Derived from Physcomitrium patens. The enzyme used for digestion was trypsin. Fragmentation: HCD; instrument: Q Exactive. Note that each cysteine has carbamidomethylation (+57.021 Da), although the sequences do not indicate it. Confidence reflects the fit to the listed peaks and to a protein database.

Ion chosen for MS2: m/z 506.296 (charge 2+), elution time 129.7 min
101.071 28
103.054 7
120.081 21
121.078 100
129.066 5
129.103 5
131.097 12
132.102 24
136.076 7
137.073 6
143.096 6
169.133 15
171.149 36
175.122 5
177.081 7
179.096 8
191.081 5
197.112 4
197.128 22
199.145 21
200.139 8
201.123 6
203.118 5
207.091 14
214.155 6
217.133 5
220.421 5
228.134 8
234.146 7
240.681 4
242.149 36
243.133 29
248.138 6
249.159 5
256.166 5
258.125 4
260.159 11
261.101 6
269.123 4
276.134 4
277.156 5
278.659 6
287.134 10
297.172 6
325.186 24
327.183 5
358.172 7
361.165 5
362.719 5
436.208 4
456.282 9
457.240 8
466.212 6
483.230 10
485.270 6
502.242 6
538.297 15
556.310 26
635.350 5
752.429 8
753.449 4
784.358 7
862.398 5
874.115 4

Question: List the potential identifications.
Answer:
* VVGTQAPVQL	very strong, 99%

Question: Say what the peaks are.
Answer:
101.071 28 immonium Q
103.054 7 n/a
120.081 21 n/a
121.078 100 n/a
129.066 5 n/a
129.103 5 n/a
131.097 12 n/a
132.102 24 y1
136.076 7 n/a
137.073 6 n/a
143.096 6 n/a
169.133 15 n/a
171.149 36 a2
175.122 5 n/a
177.081 7 n/a
179.096 8 n/a
191.081 5 n/a
197.112 4 n/a
197.128 22 n/a
199.145 21 b2
200.139 8 n/a
201.123 6 n/a
203.118 5 n/a
207.091 14 n/a
214.155 6 n/a
217.133 5 n/a
220.421 5 n/a
228.134 8 n/a
234.146 7 n/a
240.681 4 n/a
242.149 36 y2-H2O
243.133 29 y2-NH3
248.138 6 n/a
249.159 5 n/a
256.166 5 b3
258.125 4 n/a
260.159 11 y2
261.101 6 n/a
269.123 4 int. GTQ-H2O
276.134 4 n/a
277.156 5 n/a
278.659 6 n/a
287.134 10 int. GTQ
297.172 6 n/a
325.186 24 int. PVQ
327.183 5 n/a
358.172 7 int. GTQA
361.165 5 n/a
362.719 5 n/a
436.208 4 n/a
456.282 9 y4
457.240 8 n/a
466.212 6 n/a
483.230 10 n/a
485.270 6 b5
502.242 6 n/a
538.297 15 b6-H2O
556.310 26 b6
635.350 5 b7-H2O
752.429 8 b8
753.449 4 n/a
784.358 7 n/a
862.398 5 n/a
874.115 4 n/a

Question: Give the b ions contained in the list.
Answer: b2, b3, b5, b6 and b8.